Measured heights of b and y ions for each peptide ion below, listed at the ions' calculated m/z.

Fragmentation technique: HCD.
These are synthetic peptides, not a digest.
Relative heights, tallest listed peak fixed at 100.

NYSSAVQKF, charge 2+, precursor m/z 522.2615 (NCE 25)
166.086 ... 5% (y1)
261.158 ... 1% (y4(2+))
278.114 ... 49% (b2)
294.181 ... 16% (y2)
296.676 ... 1% (y5(2+))
340.192 ... 1% (y6(2+))
365.146 ... 7% (b3)
383.708 ... 1% (y7(2+))
422.240 ... 10% (y3)
439.722 ... 2% (b8(2+))
452.178 ... 1% (b4)
465.240 ... 7% (y8(2+))
521.308 ... 9% (y4)
523.215 ... 2% (b5)
592.345 ... 9% (y5)
622.283 ... 4% (b6)
679.377 ... 24% (y6)
750.342 ... 3% (b7)
766.409 ... 100% (y7)
878.437 ... 1% (b8)
929.473 ... 4% (y8)

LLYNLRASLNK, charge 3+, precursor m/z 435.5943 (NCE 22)
147.113 ... 1% (y1)
227.175 ... 8% (b2)
261.156 ... 1% (y2)
344.709 ... 1% (y6(2+))
374.240 ... 1% (y3)
387.237 ... 1% (b6(2+))
390.239 ... 1% (b3)
401.251 ... 1% (y7(2+))
458.272 ... 4% (y8(2+))
461.272 ... 1% (y4)
466.272 ... 1% (b8(2+))
504.282 ... 1% (b4)
532.309 ... 1% (y5)
539.804 ... 100% (y9(2+))
596.346 ... 31% (y10(2+))
688.410 ... 1% (y6)
801.494 ... 1% (y7)
915.537 ... 1% (y8)
931.536 ... 1% (b8)

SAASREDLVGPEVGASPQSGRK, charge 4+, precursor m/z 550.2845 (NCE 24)
147.113 ... 1% (y1)
159.076 ... 15% (b2)
230.114 ... 2% (b3)
237.127 ... 1% (b5(2+))
329.517 ... 1% (y10(3+))
336.693 ... 5% (y6(2+))
359.162 ... 3% (b7(2+))
360.235 ... 1% (y3)
380.209 ... 2% (y7(2+))
404.883 ... 50% (y12(3+))
415.704 ... 8% (b8(2+))
415.728 ... 1% (y8(2+))
423.890 ... 40% (y13(3+))
444.238 ... 32% (y9(2+))
447.267 ... 2% (y4)
456.913 ... 7% (y14(3+))
465.238 ... 5% (b9(2+))
473.247 ... 1% (b5)
493.773 ... 21% (y10(2+))
494.607 ... 1% (y15(3+))
542.275 ... 1% (b11(2+))
558.294 ... 12% (y11(2+))
575.326 ... 1% (y5)
602.289 ... 1% (b6)
606.820 ... 48% (y12(2+))
627.997 ... 1% (y18(3+))
635.331 ... 100% (y13(2+))
656.331 ... 1% (b13(2+))
657.008 ... 12% (y19(3+))
672.379 ... 5% (y6)
680.687 ... 78% (y20(3+))
684.865 ... 17% (y14(2+))
704.366 ... 7% (y21(3+))
717.316 ... 9% (b7)
741.407 ... 1% (y15(2+))
759.411 ... 2% (y7)
798.921 ... 1% (y16(2+))
812.402 ... 2% (b17(2+))
830.400 ... 33% (b8)
863.442 ... 1% (y17(2+))
887.469 ... 3% (y9)
929.469 ... 27% (b9)
986.490 ... 15% (b10)
1115.580 ... 1% (y11)
1212.585 ... 1% (b12)

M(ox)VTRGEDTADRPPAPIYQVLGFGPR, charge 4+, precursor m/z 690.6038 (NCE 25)
175.119 ... 1% (y1)
247.111 ... 1% (b2)
272.172 ... 2% (y2)
323.687 ... 4% (y6(2+))
329.193 ... 13% (y3)
373.221 ... 1% (y7(2+))
403.179 ... 1% (b7(2+))
437.251 ... 3% (y8(2+))
449.210 ... 1% (b12(3+))
453.703 ... 3% (b8(2+))
476.262 ... 13% (y4)
489.221 ... 1% (b9(2+))
505.240 ... 5% (b14(3+))
518.782 ... 6% (y9(2+))
533.283 ... 83% (y5)
537.591 ... 7% (b15(3+))
561.281 ... 1% (b5)
575.286 ... 9% (b16(3+))
624.786 ... 4% (b11(2+))
629.640 ... 16% (b17(3+))
646.367 ... 67% (y6)
672.327 ... 17% (b18(3+))
690.697 ... 34% (y19(3+))
705.349 ... 11% (b19(3+))
745.436 ... 28% (y7)
757.357 ... 63% (b14(2+))
805.351 ... 2% (b7)
838.435 ... 4% (y23(3+))
862.425 ... 100% (b16(2+))
862.432 ... 100% (b24(3+))
871.458 ... 2% (y24(3+))
873.494 ... 14% (y8)
927.505 ... 3% (y17(2+))
943.957 ... 26% (b17(2+))
1007.986 ... 39% (b18(2+))
1036.557 ... 6% (y9)
1057.520 ... 18% (b19(2+))
1142.573 ... 2% (b21(2+))

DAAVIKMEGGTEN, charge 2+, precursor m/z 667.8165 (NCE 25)
133.061 ... 38% (y1)
187.071 ... 38% (b2)
258.108 ... 100% (b3)
262.103 ... 11% (y2)
357.177 ... 69% (b4)
363.151 ... 4% (y3)
420.173 ... 4% (y4)
470.261 ... 18% (b5)
477.194 ... 13% (y5)
489.732 ... 2% (y9(2+))
537.268 ... 2% (b11(2+))
539.266 ... 4% (y10(2+))
574.784 ... 6% (y11(2+))
598.356 ... 1% (b6)
601.790 ... 1% (b12(2+))
606.237 ... 3% (y6)
729.396 ... 8% (b7)
737.277 ... 8% (y7)
858.439 ... 21% (b8)
865.372 ... 36% (y8)
915.460 ... 6% (b9)
972.482 ... 4% (b10)
978.456 ... 67% (y9)
1073.530 ... 8% (b11)
1077.525 ... 18% (y10)
1148.562 ... 7% (y11)
1202.572 ... 11% (b12)

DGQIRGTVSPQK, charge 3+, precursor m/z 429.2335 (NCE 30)
147.113 ... 41% (y1)
173.056 ... 29% (b2)
186.616 ... 3% (y3(2+))
230.132 ... 3% (y4(2+))
275.171 ... 10% (y2)
301.114 ... 16% (b3)
372.224 ... 73% (y3)
436.751 ... 24% (y8(2+))
459.256 ... 51% (y4)
493.293 ... 100% (y9(2+))
557.322 ... 41% (y10(2+))
558.325 ... 14% (y5)
585.833 ... 90% (y11(2+))
716.394 ... 9% (y7)
728.369 ... 12% (b7)
914.469 ... 4% (b9)

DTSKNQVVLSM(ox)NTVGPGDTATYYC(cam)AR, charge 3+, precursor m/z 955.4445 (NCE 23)
175.119 ... 4% (y1)
246.156 ... 4% (y2)
406.187 ... 10% (y3)
569.250 ... 13% (y4)
637.777 ... 46% (y11(2+))
666.288 ... 73% (y12(2+))
674.310 ... 8% (b6)
715.822 ... 11% (y13(2+))
717.848 ... 29% (b13(2+))
732.313 ... 15% (y5)
766.346 ... 4% (y14(2+))
767.383 ... 9% (b14(2+))
773.379 ... 23% (b7)
795.893 ... 6% (b15(2+))
823.367 ... 3% (y15(2+))
833.361 ... 21% (y6)
872.447 ... 34% (b8)
904.398 ... 13% (y7)
940.401 ... 11% (y17(2+))
985.531 ... 36% (b9)
996.943 ... 11% (y18(2+))
1005.446 ... 16% (y8)
1046.477 ... 6% (y19(2+))
1072.563 ... 5% (b10)
1120.473 ... 6% (y9)
1177.494 ... 5% (y10)
1219.599 ... 5% (b11)
1274.547 ... 48% (y11)
1331.568 ... 100% (y12)
1430.637 ... 19% (y13)
1434.689 ... 5% (b13)
1533.758 ... 16% (b14)
1590.779 ... 7% (b15)
1645.728 ... 3% (y15)

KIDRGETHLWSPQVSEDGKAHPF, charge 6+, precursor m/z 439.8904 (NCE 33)
166.086 ... 17% (y1)
242.186 ... 1% (b2)
263.139 ... 100% (y2)
300.169 ... 2% (y5(2+))
313.167 ... 3% (b8(3+))
328.679 ... 9% (y6(2+))
329.823 ... 1% (y9(3+))
350.193 ... 1% (b6(2+))
350.861 ... 3% (b9(3+))
357.213 ... 2% (b3)
386.193 ... 9% (y7(2+))
400.198 ... 5% (y3)
400.717 ... 1% (b7(2+))
412.888 ... 11% (b10(3+))
441.898 ... 46% (b11(3+))
450.714 ... 6% (y8(2+))
469.246 ... 39% (b8(2+))
471.235 ... 8% (y4)
474.249 ... 6% (b12(3+))
494.230 ... 45% (y9(2+))
516.935 ... 1% (b13(3+))
525.788 ... 37% (b9(2+))
543.764 ... 15% (y10(2+))
618.828 ... 9% (b10(2+))
656.352 ... 7% (y6)
662.344 ... 27% (b11(2+))
699.378 ... 1% (b6)
710.870 ... 1% (b12(2+))
771.378 ... 11% (y7)
798.380 ... 2% (y21(3+))
900.421 ... 2% (y8)
937.485 ... 2% (b8)
987.453 ... 2% (y9)
1050.569 ... 2% (b9)

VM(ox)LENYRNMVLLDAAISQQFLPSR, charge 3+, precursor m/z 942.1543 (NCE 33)
175.119 ... 25% (y1)
247.111 ... 17% (b2)
359.204 ... 100% (y3)
472.288 ... 16% (y4)
584.268 ... 23% (b9(2+))
619.356 ... 25% (y5)
633.802 ... 15% (b10(2+))
690.344 ... 12% (b11(2+))
747.415 ... 16% (y6)
804.400 ... 23% (b13(2+))
875.473 ... 15% (y7)
962.505 ... 50% (y8)
1075.589 ... 40% (y9)
1167.529 ... 14% (b9)
1217.664 ... 12% (y11)
1266.597 ... 19% (b10)
1332.691 ... 17% (y12)

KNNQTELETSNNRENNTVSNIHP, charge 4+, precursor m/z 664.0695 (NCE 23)
116.071 ... 19% (y1)
333.682 ... 7% (y6(2+))
358.172 ... 10% (b6(2+))
414.714 ... 8% (b7(2+))
479.235 ... 23% (b8(2+))
485.247 ... 8% (b4)
529.759 ... 12% (b9(2+))
566.271 ... 15% (y15(3+))
567.289 ... 100% (y5)
629.624 ... 11% (b16(3+))
640.821 ... 10% (y11(2+))
663.307 ... 76% (b17(3+))
666.357 ... 48% (y6)
715.337 ... 54% (b6)
754.864 ... 20% (y13(2+))
798.380 ... 44% (y14(2+))
828.421 ... 29% (b7)
829.890 ... 13% (b14(2+))
848.904 ... 81% (y15(2+))
886.912 ... 12% (b15(2+))
913.425 ... 27% (y16(2+))
943.933 ... 13% (b16(2+))
957.464 ... 26% (b8)
969.967 ... 10% (y17(2+))
994.457 ... 28% (b17(2+))